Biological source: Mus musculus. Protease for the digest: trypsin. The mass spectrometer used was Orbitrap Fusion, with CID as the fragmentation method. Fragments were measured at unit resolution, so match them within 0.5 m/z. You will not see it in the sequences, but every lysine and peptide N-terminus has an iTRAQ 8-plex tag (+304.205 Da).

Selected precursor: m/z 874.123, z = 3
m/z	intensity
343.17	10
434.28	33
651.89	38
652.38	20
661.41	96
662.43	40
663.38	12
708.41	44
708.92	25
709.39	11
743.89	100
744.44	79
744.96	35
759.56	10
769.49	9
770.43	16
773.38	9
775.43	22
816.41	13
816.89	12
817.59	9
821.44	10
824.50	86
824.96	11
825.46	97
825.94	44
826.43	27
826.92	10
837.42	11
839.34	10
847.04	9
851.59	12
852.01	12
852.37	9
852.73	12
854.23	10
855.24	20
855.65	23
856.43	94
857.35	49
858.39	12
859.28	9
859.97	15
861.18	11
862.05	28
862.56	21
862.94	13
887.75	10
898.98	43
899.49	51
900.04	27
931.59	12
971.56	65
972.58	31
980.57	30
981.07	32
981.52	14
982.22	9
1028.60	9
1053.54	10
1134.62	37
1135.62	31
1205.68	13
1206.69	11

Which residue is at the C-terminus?
The residue is arginine (R).

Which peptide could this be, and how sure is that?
{"EPMIGVNQELAYFYPELFR": "firm, 99%"}

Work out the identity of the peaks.
661.41,y5
824.50,y6
971.56,y7
1134.62,y8
1205.68,y9
434.28,b1
775.43,b4
931.59,b6
651.89,b9++
708.41,b10++
743.89,b11++
825.46,b12++
898.98,b13++
1028.60,b7-NH3
972.58,y7 M+1
1135.62,y8 M+1
1206.69,y9 M+1

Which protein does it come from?
Alpha-S1-casein (CSN1S1, P02662, Bos taurus), residues 148 to 166.

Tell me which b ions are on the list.
b1, b4, b6, b9, b10, b11, b12 and b13.